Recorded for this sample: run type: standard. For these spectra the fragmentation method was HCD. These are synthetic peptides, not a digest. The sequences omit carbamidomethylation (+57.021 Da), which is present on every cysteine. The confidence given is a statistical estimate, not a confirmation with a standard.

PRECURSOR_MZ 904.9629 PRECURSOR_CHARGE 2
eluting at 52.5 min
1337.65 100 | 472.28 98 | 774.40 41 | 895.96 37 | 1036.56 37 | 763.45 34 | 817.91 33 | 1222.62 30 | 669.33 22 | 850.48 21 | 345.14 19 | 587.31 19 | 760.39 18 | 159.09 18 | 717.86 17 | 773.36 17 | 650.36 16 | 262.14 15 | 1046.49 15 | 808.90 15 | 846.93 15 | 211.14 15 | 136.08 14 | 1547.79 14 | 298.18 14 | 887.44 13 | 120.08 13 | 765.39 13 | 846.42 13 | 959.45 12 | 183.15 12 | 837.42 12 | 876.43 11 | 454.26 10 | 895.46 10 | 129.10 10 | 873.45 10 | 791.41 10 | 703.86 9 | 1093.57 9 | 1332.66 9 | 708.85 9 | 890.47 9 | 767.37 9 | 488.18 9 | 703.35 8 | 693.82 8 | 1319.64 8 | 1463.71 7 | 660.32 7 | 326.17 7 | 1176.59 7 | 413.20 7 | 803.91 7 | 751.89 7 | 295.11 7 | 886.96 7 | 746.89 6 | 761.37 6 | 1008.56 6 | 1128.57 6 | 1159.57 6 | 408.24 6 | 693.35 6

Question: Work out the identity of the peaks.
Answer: y3 262.14 | y5 472.28 | y6 587.31 | y9 959.45 | y10 1046.49 | y11 1159.57 | b4 408.24 | b6 650.36 | b7 763.45 | b8 850.48 | b9 1036.56 | b10 1093.57 | b11 1222.62 | b12 1337.65 | b12 2+ 669.33 | b13 2+ 717.86 | b14 1547.79 | b14 2+ 774.40 | b15 2+ 817.91 | b16 2+ 846.42 | y5-H2O 454.26 | b12-H2O 1319.64 | b12-H2O 2+ 660.32 | b13-H2O 2+ 708.85 | b14-H2O 2+ 765.39 | b15-H2O 2+ 808.90 | b16-H2O 2+ 837.42 | a9 1008.56 | prec-H2O 2+ 895.96 | internal PL-CO 183.15 | internal PL 211.14 | internal PLS 298.18 | internal DPL 326.17 | internal DPLS 413.20 | internal WGED 488.18 | imm W 159.09 | b16 2+ isotope 846.93

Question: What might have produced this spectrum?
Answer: GPPRLELSWGEDPLSGV
P(correct): 99%

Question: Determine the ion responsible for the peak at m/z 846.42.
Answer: The peak at m/z 846.42 belongs to b16 2+, i.e. the first 16 residues (GPPRLELSWGEDPLSG), charge 2+.